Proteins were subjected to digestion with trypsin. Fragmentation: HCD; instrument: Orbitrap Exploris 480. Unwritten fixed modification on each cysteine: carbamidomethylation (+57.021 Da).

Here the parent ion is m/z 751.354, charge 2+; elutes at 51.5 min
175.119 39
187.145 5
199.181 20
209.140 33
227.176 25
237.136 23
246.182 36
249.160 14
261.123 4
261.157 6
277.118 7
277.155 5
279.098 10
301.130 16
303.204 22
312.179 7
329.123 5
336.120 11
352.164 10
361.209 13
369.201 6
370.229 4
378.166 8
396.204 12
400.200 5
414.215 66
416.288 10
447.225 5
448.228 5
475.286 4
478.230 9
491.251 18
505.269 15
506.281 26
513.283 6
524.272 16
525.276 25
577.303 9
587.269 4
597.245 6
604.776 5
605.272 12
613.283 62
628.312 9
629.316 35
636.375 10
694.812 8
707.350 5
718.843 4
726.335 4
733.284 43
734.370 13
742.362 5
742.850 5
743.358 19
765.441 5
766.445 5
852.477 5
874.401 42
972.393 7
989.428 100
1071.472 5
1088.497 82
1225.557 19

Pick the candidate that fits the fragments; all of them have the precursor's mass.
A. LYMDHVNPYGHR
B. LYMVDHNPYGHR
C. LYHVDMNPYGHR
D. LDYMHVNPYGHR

C, i.e. LYHVDMNPYGHR.

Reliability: 0.99
Identified fragments:
  175.119 y1
  209.140 int HV-CO
  237.136 int HV
  249.160 a2
  261.123 int PY
  277.155 b2
  301.130 int YH
  312.179 y2
  352.164 int HVD
  369.201 y3
  396.204 b3-H2O
  400.200 int YHV
  414.215 b3
  513.283 b4
  613.283 y10++
  628.312 b5
  629.316 y5
  694.812 y11++
  726.335 y6-NH3
  742.850 parent-NH3++
  743.358 y6
  874.401 y7
  972.393 y8-NH3
  989.428 y8
  1071.472 y9-NH3
  1088.497 y9
  1225.557 y10